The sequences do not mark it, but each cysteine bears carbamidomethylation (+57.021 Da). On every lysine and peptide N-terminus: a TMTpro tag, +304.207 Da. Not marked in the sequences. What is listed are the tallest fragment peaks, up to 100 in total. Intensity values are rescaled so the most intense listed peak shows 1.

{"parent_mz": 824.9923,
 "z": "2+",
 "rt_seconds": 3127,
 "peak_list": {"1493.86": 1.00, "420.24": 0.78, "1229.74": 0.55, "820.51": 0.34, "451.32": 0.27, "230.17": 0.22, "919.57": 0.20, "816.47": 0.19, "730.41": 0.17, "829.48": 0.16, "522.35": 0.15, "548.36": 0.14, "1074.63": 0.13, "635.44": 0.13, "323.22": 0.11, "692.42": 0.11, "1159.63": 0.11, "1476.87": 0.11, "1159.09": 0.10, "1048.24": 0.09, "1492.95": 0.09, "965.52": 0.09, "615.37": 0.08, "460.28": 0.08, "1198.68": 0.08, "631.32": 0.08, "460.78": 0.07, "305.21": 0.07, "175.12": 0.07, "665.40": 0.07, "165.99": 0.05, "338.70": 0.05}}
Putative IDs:
1. DPNVVGQLAK [confident, 99%]
Mods: only the fixed ones | Chemical formula: C61[13C]14H127N15[15N]4O21 | Theoretical neutral mass: 1647.9805 Da | Precursor error: -6.3 ppm | Intensity explained: 52% | Backbone bonds with an ion: 6 of 9 | Protein match: Succinate--CoA ligase [GDP-forming] subunit beta, mitochondrial (SUCLG2, Q96I99) | Position in protein: 109-118
Explained peaks:
mz,ion
420.24,b_1
451.32,y_1
522.35,y_2
615.37,y_9(2+)
635.44,y_3
730.41,b_4
816.47,precursor-17(2+)
820.51,y_5
829.48,b_5
919.57,y_6
1198.68,b_9
1229.74,y_9

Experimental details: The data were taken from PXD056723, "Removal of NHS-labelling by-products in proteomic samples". The study covers Homo sapiens and Bos taurus. Peptides were produced with trypsin as the protease. Which instrument and fragmentation? Orbitrap Ascend and HCD.